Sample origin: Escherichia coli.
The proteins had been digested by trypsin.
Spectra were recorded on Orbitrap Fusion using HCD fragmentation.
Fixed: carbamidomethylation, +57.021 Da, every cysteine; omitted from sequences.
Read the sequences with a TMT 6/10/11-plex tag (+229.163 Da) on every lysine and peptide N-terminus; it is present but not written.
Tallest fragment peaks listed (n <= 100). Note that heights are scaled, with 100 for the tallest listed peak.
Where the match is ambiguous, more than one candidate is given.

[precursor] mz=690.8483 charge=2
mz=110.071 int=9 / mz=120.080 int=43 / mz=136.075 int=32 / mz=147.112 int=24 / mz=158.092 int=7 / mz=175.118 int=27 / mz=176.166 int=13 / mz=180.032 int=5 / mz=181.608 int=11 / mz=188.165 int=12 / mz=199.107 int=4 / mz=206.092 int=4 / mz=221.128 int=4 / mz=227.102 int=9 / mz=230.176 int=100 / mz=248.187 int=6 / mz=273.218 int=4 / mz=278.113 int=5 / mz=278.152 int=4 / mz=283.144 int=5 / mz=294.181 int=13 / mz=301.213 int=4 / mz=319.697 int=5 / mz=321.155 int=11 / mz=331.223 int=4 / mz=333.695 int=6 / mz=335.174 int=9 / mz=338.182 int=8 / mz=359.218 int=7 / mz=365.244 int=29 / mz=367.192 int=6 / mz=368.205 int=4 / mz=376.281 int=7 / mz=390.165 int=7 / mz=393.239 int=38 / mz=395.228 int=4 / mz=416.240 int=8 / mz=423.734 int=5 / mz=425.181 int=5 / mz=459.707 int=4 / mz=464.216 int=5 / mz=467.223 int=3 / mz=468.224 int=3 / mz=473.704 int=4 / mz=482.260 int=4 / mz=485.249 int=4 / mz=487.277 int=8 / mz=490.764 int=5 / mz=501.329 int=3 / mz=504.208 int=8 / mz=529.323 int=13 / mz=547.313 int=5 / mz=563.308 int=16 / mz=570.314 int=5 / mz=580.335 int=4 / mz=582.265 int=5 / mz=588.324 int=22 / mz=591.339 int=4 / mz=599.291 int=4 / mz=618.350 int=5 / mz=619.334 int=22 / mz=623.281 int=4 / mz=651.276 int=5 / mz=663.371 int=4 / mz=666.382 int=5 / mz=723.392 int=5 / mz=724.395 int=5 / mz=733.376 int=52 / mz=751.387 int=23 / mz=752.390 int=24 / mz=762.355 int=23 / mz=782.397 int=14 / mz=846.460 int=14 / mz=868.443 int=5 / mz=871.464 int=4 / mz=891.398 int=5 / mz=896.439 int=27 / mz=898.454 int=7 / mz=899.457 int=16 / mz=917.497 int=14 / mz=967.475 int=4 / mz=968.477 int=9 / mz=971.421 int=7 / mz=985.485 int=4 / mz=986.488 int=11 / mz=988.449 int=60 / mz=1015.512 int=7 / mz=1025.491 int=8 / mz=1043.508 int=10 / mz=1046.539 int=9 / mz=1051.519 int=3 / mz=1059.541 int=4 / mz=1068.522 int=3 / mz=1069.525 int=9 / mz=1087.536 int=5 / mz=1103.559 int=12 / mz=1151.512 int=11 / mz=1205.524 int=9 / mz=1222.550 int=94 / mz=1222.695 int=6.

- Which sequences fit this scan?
  YPEYNFYR, 99%

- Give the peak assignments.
  Imm-F at 120.080, Imm-Y at 136.075, y1-NH3 at 158.092, y1 at 175.118, y2-NH3 at 321.155, y2 at 338.182, PEY internal at 390.165, YNF internal at 425.181, y3-NH3 at 468.224, y3 at 485.249, PEYN internal at 504.208, y4-NH3 at 582.265, a3 at 591.339, y4 at 599.291, b3 at 619.334, PEYNF internal at 651.276, y5 at 762.355, b4 at 782.397, a5 at 868.443, y6 at 891.398, b5 at 896.439, y7-NH3 at 971.421, y7 at 988.449, a6 at 1015.512, b6-H2O at 1025.491, b6 at 1043.508

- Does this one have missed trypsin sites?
  Count: 0.

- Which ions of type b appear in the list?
  b3, b4, b5 and b6.